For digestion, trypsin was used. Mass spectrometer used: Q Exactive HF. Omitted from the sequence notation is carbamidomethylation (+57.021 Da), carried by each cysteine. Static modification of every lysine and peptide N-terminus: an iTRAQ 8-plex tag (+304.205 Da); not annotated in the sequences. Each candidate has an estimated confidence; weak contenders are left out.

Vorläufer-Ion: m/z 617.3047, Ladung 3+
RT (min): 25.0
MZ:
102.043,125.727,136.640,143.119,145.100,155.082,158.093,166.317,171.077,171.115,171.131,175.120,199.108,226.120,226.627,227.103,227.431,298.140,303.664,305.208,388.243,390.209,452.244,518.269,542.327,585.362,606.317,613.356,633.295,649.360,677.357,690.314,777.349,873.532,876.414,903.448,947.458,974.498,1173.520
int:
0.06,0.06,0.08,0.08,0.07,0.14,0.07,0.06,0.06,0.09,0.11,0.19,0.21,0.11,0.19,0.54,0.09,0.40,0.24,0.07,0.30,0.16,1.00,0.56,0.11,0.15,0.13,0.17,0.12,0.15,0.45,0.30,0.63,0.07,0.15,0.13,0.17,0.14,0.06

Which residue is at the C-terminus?
The residue is arginine (R).

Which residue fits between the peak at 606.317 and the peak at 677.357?
The separation is 71.040, consistent with alanine (A) at residue mass 71.037.

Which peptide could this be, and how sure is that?
M(+15.99)PGAPEAVSGDGAGASR 99%

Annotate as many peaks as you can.
y1 175.120
y4 390.209
y6 518.269
y7 633.295
y8 690.314
y9 777.349
y10 876.414
y11 947.458
b1 452.244
b3 606.317
b4 677.357
b6 903.448
b7 974.498
y1-NH3 158.093
b4-CH4SO 613.356
a4 649.360
internal-PG 155.082
internal-PE-CO 199.108
internal-PGA 226.120
internal-PE 227.103
internal-APE 298.140